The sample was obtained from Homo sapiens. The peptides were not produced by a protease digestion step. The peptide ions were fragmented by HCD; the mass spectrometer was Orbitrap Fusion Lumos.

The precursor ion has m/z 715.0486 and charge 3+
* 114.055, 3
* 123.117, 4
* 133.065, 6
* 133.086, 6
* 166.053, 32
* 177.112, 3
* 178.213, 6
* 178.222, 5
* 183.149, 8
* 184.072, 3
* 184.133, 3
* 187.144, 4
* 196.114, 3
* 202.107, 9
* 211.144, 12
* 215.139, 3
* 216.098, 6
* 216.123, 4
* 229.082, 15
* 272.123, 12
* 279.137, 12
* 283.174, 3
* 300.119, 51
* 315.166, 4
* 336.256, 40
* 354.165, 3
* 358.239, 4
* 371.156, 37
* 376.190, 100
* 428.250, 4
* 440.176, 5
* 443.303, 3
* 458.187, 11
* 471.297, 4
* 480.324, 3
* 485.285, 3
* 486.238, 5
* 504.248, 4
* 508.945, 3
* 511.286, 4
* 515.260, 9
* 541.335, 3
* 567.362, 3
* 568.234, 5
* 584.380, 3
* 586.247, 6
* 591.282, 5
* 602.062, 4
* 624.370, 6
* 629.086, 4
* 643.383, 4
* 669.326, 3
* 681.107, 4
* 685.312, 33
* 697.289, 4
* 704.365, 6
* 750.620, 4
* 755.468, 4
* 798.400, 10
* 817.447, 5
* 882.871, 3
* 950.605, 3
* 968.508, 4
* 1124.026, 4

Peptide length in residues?
It contains 21 residues.

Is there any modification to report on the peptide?
Yes, as follows: acetylation on the N-terminus and oxidation on M21.

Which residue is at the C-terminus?
M, that is, methionine.

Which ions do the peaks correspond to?
y1 166.053
y2 279.137
y3 376.190
y4 504.248
y5 591.282
y6 704.365
y7 817.447
b1 114.055
b2 229.082
b3 300.119
b4 371.156
b5 458.187
b6 586.247
b7 685.312
b8 798.400
b10 968.508
y2-CH4SO 215.139
y4-H2O 486.238
b5-H2O 440.176
b6-H2O 568.234
a3 272.123
internal PL-CO 183.149
internal PL 211.144
internal SQ 216.098
internal SQV 315.166
internal SQVL 428.250

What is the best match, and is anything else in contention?
(ac)-ADAASQVLLGSGLTILSQPLM(ox)
Assignment confidence: 99%
Runners-up: none found

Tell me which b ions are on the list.
b1, b2, b3, b4, b5, b6, b7, b8 and b10.

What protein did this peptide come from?
Mitochondrial carrier homolog 2 (MTCH2, Q9Y6C9), residues 2 to 22.